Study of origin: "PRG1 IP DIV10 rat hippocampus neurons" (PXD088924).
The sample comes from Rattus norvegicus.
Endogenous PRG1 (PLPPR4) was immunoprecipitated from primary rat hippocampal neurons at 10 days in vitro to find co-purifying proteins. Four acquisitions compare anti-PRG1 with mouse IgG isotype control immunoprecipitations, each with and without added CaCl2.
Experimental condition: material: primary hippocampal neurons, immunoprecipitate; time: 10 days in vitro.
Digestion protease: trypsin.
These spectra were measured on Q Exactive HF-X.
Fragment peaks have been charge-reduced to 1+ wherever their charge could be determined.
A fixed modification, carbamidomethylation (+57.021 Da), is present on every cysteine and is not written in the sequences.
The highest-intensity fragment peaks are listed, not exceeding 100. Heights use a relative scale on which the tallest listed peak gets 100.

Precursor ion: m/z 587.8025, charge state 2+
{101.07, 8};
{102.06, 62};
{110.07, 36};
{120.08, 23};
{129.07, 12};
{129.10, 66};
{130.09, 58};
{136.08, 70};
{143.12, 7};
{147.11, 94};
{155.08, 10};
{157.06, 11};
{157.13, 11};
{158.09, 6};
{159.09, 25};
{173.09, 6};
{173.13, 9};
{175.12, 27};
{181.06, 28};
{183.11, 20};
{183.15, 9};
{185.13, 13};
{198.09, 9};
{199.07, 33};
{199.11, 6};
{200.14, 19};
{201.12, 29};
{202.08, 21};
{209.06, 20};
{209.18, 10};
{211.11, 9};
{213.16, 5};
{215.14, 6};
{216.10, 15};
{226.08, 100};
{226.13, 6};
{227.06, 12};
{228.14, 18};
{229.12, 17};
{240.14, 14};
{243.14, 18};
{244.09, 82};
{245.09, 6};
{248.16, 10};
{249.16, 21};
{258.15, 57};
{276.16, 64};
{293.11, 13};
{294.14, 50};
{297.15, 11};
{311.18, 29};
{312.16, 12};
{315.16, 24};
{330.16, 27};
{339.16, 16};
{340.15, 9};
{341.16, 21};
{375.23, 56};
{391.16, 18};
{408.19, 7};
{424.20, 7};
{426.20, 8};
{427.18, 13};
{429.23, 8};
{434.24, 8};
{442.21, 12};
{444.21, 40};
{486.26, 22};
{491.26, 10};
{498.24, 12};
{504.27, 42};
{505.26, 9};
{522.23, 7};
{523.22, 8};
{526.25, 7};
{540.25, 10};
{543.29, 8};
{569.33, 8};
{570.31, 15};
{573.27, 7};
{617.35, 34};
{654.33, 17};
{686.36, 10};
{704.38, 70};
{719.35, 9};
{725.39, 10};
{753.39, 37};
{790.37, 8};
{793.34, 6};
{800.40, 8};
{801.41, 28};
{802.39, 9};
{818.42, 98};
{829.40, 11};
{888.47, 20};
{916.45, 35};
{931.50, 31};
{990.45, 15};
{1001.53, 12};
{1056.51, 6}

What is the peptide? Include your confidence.
ENINSLEVEK
Certainty: near certain

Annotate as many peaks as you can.
- 102.06: a1+
- 129.10: y1-H2O+
- 130.09: y1-NH3+
- 147.11: y1+
- 173.13: internal-SL-CO
- 183.11: internal-SL-H2O
- 200.14: internal-NI-CO
- 201.12: internal-SL
- 202.08: internal-NS
- 215.14: internal-LE-CO
- 216.10: a2+
- 226.08: b2-H2O+
- 227.06: b2-NH3+
- 228.14: internal-NI
- 243.14: internal-LE
- 244.09: b2+
- 258.15: y2-H2O+
- 276.16: y2+
- 312.16: internal-SLE-H2O
- 330.16: internal-SLE
- 339.16: b3-H2O+
- 340.15: b3-NH3+
- 375.23: y3+
- 444.21: internal-NSLE
- 486.26: y4-H2O+
- 504.27: y4+
- 540.25: b5-H2O+
- 617.35: y5+
- 686.36: y6-H2O+
- 704.38: y6+
- 800.40: y7-H2O+
- 801.41: y7-NH3+
- 818.42: y7+
- 931.50: y8+

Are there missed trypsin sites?
No missed sites.

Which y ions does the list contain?
y1, y2, y3, y4, y5, y6, y7 and y8.

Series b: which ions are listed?
b2.